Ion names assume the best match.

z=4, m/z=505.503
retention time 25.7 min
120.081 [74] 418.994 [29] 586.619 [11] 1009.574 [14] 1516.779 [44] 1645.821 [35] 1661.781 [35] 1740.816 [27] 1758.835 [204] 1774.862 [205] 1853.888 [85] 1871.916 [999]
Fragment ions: 1516.779 y13, 1645.821 y14 +E, 1774.862 y15 +E, 1871.916 y16 +P, 1853.888 y16-H2O, 120.081 imm. F
Top hit: FPEEERGERSAEEKGRL - 90%
Theoretical neutral mass: 2017.9817 Da
Backbone bonds with an ion: 4 of 16
From protein: Tumor necrosis factor receptor superfamily member 18 (TNFRSF18, Q9Y5U5)
Protein positions: 220-236
Protein's organism: Homo sapiens

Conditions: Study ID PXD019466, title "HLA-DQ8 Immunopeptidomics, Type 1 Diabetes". Source organism: Homo sapiens. Conditions of this sample: material: B lymphoblastoid cells (EBV-transformed), HLA-DQ8 immunopurified peptides; extract: anti-HLA-DQ immunoaffinity, acid elution. Note that the peptides were measured with no protease digestion. Instrument used: Orbitrap Fusion.